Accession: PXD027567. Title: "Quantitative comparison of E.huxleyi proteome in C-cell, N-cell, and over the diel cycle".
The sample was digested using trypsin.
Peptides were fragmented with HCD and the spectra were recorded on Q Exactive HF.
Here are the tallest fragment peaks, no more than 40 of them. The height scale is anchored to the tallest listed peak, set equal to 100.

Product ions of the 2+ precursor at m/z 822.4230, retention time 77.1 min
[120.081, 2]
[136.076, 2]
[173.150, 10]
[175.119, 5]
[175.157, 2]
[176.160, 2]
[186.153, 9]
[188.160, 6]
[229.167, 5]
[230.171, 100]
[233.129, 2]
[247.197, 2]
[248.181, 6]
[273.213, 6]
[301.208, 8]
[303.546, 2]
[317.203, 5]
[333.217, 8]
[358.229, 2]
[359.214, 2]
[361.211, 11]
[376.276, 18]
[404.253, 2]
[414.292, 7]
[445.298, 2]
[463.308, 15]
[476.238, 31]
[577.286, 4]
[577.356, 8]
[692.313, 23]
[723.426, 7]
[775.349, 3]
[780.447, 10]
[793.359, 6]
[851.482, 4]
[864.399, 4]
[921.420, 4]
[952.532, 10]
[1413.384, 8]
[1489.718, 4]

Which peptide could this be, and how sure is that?
[TMT6plex]-MDTDTAGPYSK[TMT6plex] (99%)

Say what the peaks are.
376.276 [y1]; 463.308 [y2]; 723.426 [y4]; 780.447 [y5]; 851.482 [y6]; 952.532 [y7]; 361.211 [b1]; 476.238 [b2]; 577.286 [b3]; 692.313 [b4]; 793.359 [b5]; 864.399 [b6]; 921.420 [b7]; 445.298 [y2-H2O]; 775.349 [b5-H2O]; 333.217 [a1]; 136.076 [immonium Y]; 230.171 [intact tag]